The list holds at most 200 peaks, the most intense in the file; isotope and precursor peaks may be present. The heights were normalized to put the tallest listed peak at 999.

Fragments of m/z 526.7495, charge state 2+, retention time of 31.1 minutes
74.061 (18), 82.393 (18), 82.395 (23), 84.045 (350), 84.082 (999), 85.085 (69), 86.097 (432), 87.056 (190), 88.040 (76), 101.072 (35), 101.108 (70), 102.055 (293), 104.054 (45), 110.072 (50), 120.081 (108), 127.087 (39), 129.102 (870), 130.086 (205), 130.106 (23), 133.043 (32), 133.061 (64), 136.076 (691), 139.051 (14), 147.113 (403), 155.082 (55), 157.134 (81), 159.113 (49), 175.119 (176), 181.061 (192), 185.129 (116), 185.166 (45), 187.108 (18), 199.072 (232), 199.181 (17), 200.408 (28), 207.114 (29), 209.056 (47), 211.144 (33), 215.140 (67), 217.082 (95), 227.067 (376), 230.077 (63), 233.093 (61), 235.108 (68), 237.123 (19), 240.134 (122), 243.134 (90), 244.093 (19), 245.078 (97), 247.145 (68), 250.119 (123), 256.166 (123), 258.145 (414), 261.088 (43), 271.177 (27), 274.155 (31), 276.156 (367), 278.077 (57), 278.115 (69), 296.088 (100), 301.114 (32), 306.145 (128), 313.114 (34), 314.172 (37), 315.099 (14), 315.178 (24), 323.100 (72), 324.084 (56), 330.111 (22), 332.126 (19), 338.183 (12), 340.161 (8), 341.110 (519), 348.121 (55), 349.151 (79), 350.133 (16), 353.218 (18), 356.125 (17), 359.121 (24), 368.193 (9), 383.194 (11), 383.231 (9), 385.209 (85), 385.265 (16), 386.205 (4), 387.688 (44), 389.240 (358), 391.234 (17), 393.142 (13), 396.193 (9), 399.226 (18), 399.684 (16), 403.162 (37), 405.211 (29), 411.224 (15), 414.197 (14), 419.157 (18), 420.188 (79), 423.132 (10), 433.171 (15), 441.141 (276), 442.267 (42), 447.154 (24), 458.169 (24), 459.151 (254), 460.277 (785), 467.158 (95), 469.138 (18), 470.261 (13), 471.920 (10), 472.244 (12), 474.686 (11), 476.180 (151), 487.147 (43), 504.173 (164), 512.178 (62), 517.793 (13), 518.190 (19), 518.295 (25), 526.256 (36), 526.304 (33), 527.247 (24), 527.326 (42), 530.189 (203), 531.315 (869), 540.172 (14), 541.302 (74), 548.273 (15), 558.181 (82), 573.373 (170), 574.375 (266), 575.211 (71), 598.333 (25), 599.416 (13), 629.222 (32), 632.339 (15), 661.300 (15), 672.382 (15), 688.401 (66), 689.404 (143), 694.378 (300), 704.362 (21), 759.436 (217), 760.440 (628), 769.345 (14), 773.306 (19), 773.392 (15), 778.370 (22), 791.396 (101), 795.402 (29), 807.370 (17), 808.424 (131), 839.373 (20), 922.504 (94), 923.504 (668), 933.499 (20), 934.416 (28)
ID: EDNYAALEK
Estimated confidence: very strong, 99%
Lower-ranked matches: none
Mods: none
Calculated mass: 1051.4822 Da
Precursor error: +2.1 ppm
Matched intensity: 61%
Cleavages seen: 7 of 8
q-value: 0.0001
Source protein: Asparagine--tRNA ligase (asnS, A0AAE6M6Y3)
Precursor neutral mass: 1051.484 Da
Residues the ladder does not order: E1-D2
Peak labels:
* 84.082 = K-NH3 immonium
* 129.102 = y1-H2O
* 531.315 = y5
* 460.277 = y4
* 136.076 = Y immonium
* 341.110 = b3-H2O
* 86.097 = L/I immonium
* 258.145 = y2-H2O
* 147.113 = y1
* 227.067 = b2-H2O
* 276.156 = y2
* 389.240 = y3
* 84.045 = E-H2O immonium
* 694.378 = y6
* 102.055 = a1
* 130.086 = y1-NH3
* 87.056 = N immonium
* 504.173 = b4-H2O
* 808.424 = y7
* 306.145 = int. YAA
* 256.166 = int. AAL
* 250.119 = int. NY-CO
* 185.129 = int. AL
* 791.396 = y7-NH3
* 245.078 = b2
* 217.082 = a2
* 243.134 = int. LE
* 385.209 = int. AALE
* 157.134 = int. AL-CO
* 349.151 = int. NYA
* 420.188 = int. NYAA
* 88.040 = D immonium
* 575.211 = b5-H2O
* 101.108 = K immonium
* 85.085 = K-NH3 immonium iso1
* 278.115 = int. NY
* 235.108 = int. YA
* 215.140 = int. LE-CO
* 230.077 = int. DN
* 442.267 = y4-H2O
* 314.172 = int. ALE
* 207.114 = int. YA-CO
* 359.121 = b3
* 130.106 = y1-H2O iso1
* 393.142 = int. DNY

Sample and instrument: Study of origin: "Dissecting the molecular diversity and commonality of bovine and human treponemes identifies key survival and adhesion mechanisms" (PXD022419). Experimental condition: organism: Treponema phagedenis; material: cell pellet. Proteins were subjected to digestion with trypsin. MS/MS acquired on Q Exactive.